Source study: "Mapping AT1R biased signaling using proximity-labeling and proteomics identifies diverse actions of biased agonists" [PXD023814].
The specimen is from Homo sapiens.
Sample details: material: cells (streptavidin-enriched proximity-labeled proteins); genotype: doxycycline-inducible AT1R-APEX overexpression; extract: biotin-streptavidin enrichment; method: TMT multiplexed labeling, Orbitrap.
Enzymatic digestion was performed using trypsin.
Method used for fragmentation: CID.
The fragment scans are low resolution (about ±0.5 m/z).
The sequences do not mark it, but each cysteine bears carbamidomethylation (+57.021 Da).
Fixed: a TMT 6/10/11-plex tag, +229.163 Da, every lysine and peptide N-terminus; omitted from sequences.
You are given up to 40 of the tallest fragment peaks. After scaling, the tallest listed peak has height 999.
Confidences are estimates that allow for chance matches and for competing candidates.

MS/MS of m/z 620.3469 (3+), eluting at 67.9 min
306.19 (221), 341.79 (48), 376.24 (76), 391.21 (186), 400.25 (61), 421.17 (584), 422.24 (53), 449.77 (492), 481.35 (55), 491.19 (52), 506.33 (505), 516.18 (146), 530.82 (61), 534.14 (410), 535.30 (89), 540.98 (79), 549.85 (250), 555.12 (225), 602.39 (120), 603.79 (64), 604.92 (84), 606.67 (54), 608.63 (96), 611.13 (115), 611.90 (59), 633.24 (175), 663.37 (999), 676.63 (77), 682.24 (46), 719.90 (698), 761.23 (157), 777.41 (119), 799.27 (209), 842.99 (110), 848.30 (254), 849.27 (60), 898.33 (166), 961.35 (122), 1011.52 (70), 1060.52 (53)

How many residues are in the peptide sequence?
15 residues.

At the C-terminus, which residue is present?
Residue: arginine (R).

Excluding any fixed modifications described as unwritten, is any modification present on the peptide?
None.

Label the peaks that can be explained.
- y_2, 306.19
- y_3, 421.17
- y_3 iso1, 422.24
- b_7^2+, 449.77
- y_8^2+, 481.35
- b_8^2+, 506.33
- b_3, 516.18
- y_9^2+, 530.82
- y_4, 534.14
- y_4 iso1, 535.30
- b_9^2+, 549.85
- b_10-H2O^2+, 604.92
- y_5, 633.24
- b_11^2+, 663.37
- b_5-H2O, 682.24
- b_12^2+, 719.90
- y_6, 761.23
- b_13^2+, 777.41
- b_6, 799.27
- b_14^2+, 842.99
- y_7, 848.30
- y_7 iso1, 849.27
- b_7, 898.33
- y_8, 961.35
- b_8, 1011.52
- y_9, 1060.52

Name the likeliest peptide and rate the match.
ASQPSVVISQVIDMR
Reliability: 99%